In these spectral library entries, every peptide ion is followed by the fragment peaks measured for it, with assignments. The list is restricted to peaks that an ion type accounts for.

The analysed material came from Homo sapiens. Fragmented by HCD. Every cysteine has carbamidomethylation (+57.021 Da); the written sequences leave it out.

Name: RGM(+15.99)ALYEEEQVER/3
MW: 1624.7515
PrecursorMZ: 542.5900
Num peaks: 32
136.077 95 immonium Y
175.120 71 y1
241.083 35 EE-H2O internal
259.094 12 EE internal
265.119 12 YE-CO internal
293.116 24 YE internal
304.164 47 y2
361.168 20 b3
368.207 16 b4-CH4SO
403.233 44 y3
404.208 32 a4
432.205 89 b4
481.291 41 b5-CH4SO
513.281 14 y4-H2O
514.266 23 y4-NH3
517.296 33 a5
531.293 50 y4
545.290 100 b5
642.328 17 y5-H2O
644.355 25 b6-CH4SO
660.335 46 y5
680.362 11 a6
708.354 46 b6
771.367 15 y6-H2O
773.397 22 b7-CH4SO
789.379 51 y6
837.400 22 b7
900.406 15 y7-H2O
902.438 10 b8-CH4SO
918.419 22 y7
966.441 10 b8
1081.491 12 y8
Confidence in the match: 90%

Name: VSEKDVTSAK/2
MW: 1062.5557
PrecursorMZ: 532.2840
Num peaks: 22
102.055 20 immonium E
129.102 100 y1-H2O
130.086 15 y1-NH3
147.112 25 y1
159.112 22 a2
169.096 11 b2-H2O
187.107 37 b2
189.086 10 TS internal
217.081 10 SE internal
218.149 8 y2
305.180 9 y3
374.711 9 y7++
406.227 8 y4
430.230 8 y8-H2O++
473.742 6 y9-H2O++
482.749 52 y9++
505.297 6 y5
523.273 14 prec-H2O++
620.321 25 y6
748.417 22 y7
877.461 11 y8
964.481 15 y9
Confidence in the match: 99%

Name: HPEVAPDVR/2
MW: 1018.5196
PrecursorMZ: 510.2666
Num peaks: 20
102.055 4 immonium E
110.071 66 immonium H
175.119 9 y1
199.108 8 PE-CO internal
227.102 15 PE internal
235.118 32 b2
274.186 100 y2
326.172 8 PEV internal
346.149 15 b3-H2O
441.735 33 y8++
486.265 9 y4
501.260 56 prec-H2O++
534.270 4 b5
557.303 13 y5
609.284 5 PEVAPD internal
656.368 27 y6
728.334 32 b7-H2O
746.342 22 b7
785.411 34 y7
882.464 64 y8
Confidence in the match: 99%

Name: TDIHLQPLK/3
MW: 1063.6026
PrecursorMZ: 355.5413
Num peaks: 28
110.072 53 immonium H
129.102 52 y1-H2O
130.086 47 y1-NH3
147.113 61 y1
183.149 28 PL-CO internal
189.087 15 a2
211.144 15 PL internal
217.082 14 b2
223.155 16 IH-CO internal
242.150 9 LQ internal
251.150 66 IH internal
260.197 17 y2
339.202 10 LQP internal
357.249 94 y3
359.716 8 y6-NH3++
364.234 17 IHL internal
366.177 43 DIH internal
368.229 100 y6++
379.209 30 HLQ internal
424.771 11 y7++
467.226 7 b4
467.298 16 y4-H2O
468.282 28 y4-NH3
479.260 17 DIHL internal
482.284 10 y8++
492.293 16 IHLQ internal
598.392 47 y5
735.450 20 y6
Confidence in the match: 99%

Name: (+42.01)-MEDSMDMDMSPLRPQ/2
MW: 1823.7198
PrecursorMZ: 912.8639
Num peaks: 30
102.055 11 immonium E
104.053 10 immonium M
130.050 6 y1-NH3
146.063 11 a1
147.076 29 y1
174.058 21 b1
227.066 8 ED-H2O internal
227.101 7 y2-NH3
244.128 100 y2
245.075 21 ED internal
247.074 6 MD internal
303.099 13 b2
314.097 25 EDS-H2O internal
332.107 11 EDS internal
334.106 7 DSM internal
367.242 10 PLR internal
400.228 23 y3
418.126 16 b3
449.131 9 DSMD internal
487.146 33 b4-H2O
505.157 27 b4
610.364 81 y5
618.185 11 b5-H2O
697.397 40 y6
751.225 8 b6
828.435 27 y7
943.464 28 y8
1074.504 16 y9
1189.533 20 y10
1581.597 12 b13
Confidence in the match: 99%